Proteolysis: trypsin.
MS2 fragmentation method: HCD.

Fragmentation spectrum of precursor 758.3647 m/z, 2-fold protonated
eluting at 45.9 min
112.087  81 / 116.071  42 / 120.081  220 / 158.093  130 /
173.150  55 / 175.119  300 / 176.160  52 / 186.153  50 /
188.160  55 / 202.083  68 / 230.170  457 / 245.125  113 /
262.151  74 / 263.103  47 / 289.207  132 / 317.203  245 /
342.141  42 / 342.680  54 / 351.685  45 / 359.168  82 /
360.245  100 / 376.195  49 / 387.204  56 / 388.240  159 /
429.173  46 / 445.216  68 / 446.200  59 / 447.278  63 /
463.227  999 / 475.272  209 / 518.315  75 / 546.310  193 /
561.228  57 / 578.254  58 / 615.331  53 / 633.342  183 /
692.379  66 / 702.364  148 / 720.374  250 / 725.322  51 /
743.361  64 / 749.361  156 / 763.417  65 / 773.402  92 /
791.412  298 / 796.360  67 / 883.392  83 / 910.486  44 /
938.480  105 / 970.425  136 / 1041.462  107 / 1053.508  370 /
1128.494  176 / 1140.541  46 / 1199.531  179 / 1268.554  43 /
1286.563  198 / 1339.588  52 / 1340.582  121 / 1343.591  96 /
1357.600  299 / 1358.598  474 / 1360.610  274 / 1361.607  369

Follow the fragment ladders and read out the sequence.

Precursor m/z 758.3647, charge 2+, neutral mass 1514.715 Da.

For the y series, read from the C-terminus and start from water plus a proton (19.018):
y1 175.119: +156.101 = R
y2 262.151: +87.032 = S
y3 376.195: +114.044 = N
y4 463.227: +87.032 = S
y5 578.254: +115.027 = D
y6 725.322: +147.068 = F
y7 796.360: +71.038 = A
y8 883.392: +87.032 = S
y9 970.425: +87.033 = S
y10 1041.462: +71.037 = A
y11 1128.494: +87.032 = S
y12 1199.531: +71.037 = A
Intact peptide (MH+) less the final y ion: 316.19 = S with the terminal +229.16

Series: b; read from: N-terminus; start: a proton (1.007):
b1 317.203: +316.196 = S with the terminal +229.16
b2 388.240: +71.037 = A
b3 475.272: +87.032 = S
b4 546.310: +71.038 = A
b5 633.342: +87.032 = S
b6 720.374: +87.032 = S
b7 791.412: +71.038 = A
b8 938.480: +147.068 = F
b9 1053.508: +115.028 = D
b10 1140.541: +87.033 = S
MH+ - H2O - last b ion: 357.17 = an open gap

Spectrum assigned to [TMT6plex]-SASASSAFDSNSR (calc. 1514.716 Da).

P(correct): 99%
Assignments: 463.227 y(4) | 230.170 intact tag | 1053.508 b(9) | 175.119 y(1) | 791.412 b(7) | 720.374 b(6) | 317.203 b(1) | 120.081 immonium F | 475.272 b(3) | 546.310 b(4) | 633.342 b(5) | 1199.531 y(12) | 1128.494 y(11) | 388.240 b(2) | 749.361 parent-18(2+) | 702.364 b(6)-18 | 970.425 y(9) | 289.207 a(1) | 158.093 y(1)-17 | 245.125 y(2)-17 | 1041.462 y(10) | 938.480 b(8) | 360.245 a(2) | 773.402 b(7)-18 | 883.392 y(8) | 359.168 y(3)-17 | 112.087 immonium R-17 | 518.315 a(4) | 262.151 y(2) | 202.083 int. SN | 445.216 y(4)-18 | 796.360 y(7) | 692.379 a(6) | 763.417 a(7) | 447.278 a(3) | 446.200 y(4)-17 | 578.254 y(5) | 561.228 y(5)-17 | 615.331 b(5)-18 | 725.322 y(6) | 376.195 y(3) | 263.103 int. FD | 1140.541 b(10) | 910.486 a(8)